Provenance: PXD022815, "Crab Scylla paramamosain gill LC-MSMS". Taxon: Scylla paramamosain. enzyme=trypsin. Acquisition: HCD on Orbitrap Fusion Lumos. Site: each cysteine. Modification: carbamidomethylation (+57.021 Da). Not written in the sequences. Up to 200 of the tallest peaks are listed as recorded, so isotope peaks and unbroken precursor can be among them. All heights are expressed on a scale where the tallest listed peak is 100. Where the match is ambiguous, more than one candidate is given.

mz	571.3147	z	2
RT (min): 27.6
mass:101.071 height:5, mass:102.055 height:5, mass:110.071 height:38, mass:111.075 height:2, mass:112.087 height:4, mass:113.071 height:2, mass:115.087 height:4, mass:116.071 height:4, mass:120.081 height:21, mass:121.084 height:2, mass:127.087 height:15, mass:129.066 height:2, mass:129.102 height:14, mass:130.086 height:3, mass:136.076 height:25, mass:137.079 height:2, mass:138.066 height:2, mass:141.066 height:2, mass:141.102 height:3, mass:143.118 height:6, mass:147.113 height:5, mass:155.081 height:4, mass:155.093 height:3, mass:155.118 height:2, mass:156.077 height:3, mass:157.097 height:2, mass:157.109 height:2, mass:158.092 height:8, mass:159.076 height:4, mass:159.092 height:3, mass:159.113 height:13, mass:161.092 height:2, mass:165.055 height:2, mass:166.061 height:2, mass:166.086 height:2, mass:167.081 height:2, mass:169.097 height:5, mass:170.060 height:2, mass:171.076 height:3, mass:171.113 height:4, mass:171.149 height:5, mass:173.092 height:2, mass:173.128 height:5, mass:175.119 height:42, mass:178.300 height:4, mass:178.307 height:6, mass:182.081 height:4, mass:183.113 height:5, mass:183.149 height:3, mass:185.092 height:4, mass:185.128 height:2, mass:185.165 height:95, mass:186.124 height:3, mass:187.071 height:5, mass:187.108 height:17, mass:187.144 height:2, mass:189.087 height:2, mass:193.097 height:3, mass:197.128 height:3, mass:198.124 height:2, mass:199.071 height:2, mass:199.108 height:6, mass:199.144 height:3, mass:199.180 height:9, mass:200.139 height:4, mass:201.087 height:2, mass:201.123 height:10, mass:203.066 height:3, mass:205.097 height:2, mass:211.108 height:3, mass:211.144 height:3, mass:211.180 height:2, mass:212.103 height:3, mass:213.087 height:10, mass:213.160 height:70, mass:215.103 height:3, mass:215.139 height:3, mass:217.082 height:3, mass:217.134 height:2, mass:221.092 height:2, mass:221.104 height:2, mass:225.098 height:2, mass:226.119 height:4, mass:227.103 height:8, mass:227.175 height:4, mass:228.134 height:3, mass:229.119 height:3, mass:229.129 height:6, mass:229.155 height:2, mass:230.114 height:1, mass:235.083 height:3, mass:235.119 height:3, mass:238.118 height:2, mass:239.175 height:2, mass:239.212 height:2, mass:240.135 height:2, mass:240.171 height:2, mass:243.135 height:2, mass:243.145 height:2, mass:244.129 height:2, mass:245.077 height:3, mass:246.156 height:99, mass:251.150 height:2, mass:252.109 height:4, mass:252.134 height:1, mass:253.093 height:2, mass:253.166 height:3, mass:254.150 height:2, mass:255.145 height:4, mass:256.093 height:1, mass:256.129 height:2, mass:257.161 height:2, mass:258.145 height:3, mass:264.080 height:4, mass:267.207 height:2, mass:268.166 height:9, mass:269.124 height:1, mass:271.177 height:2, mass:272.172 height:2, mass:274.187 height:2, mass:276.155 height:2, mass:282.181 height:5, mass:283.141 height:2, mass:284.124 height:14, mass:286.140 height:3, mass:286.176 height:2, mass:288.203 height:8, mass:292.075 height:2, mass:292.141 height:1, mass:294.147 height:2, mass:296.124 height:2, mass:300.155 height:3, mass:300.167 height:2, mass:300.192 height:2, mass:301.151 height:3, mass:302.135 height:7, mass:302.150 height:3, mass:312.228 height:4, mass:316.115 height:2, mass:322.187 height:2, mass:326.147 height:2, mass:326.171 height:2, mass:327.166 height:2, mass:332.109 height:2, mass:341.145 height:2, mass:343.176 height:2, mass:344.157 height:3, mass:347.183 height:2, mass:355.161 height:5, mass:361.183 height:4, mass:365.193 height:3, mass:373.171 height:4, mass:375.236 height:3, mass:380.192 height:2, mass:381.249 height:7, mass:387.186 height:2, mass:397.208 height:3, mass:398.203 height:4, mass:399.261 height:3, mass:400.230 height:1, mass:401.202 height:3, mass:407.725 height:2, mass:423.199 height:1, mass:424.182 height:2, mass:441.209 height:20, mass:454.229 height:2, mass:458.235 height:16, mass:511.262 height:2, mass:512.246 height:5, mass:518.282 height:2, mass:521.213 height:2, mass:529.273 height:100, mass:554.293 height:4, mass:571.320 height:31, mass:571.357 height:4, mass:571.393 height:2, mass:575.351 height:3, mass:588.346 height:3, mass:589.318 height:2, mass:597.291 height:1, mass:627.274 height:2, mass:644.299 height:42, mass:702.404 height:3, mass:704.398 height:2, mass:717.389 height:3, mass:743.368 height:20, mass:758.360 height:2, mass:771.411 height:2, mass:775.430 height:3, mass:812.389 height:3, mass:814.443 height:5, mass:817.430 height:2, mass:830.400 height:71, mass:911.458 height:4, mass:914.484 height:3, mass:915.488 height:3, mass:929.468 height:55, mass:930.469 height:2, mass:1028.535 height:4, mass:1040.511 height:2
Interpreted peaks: y1 +R at 175.119; y2 +A at 246.156; y3 +D at 361.183; y4 +P at 458.235; y5 +A at 529.273; y6 +D at 644.299; y7 +V at 743.368; y8 +S at 830.400; y9 +V at 929.468; y10 +V at 1028.535; b2 +LV at 213.160; b3 +V at 312.228; b4 +S at 399.261; y1-H2O at 157.109; y1-NH3 at 158.092; y2-NH3 at 229.129; y3-H2O at 343.176; y3-NH3 at 344.157; y4-NH3 at 441.209; y5-H2O at 511.262; y5-NH3 at 512.246; y6-NH3 at 627.274; y8-H2O at 812.389; y9-H2O at 911.458; b4-H2O at 381.249; a2 at 185.165; AP-CO internal at 141.102; DA-CO internal at 159.076; VS-CO internal at 159.113; AP internal at 169.097; VV-CO internal at 171.149; PD-CO internal at 185.092; DA internal at 187.071; VS internal at 187.108; VV internal at 199.144; PD internal at 213.087; VD internal at 215.103; VVS-H2O internal at 268.166; DAP internal at 284.124; VDA internal at 286.140; VVS internal at 286.176; SVD internal at 302.135; APDA internal at 355.161; SVDA internal at 373.171; VSVD internal at 401.202; immonium R-NH3 at 112.087; y9+i at 930.469
Possible sequences:
1. LVVSVDAPDAR - 99%
Monoisotopic mass: 1140.6139 Da
Explained intensity: 60%
Bond coverage: 10 of 10
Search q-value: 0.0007
Protein match: Dolichyl-diphosphooligosaccharide--protein glycosyltransferase subunit 2 (O3P69_001945, A0AAW0V0E2)
Protein's organism: Scylla paramamosain
Stretches of unproven order: none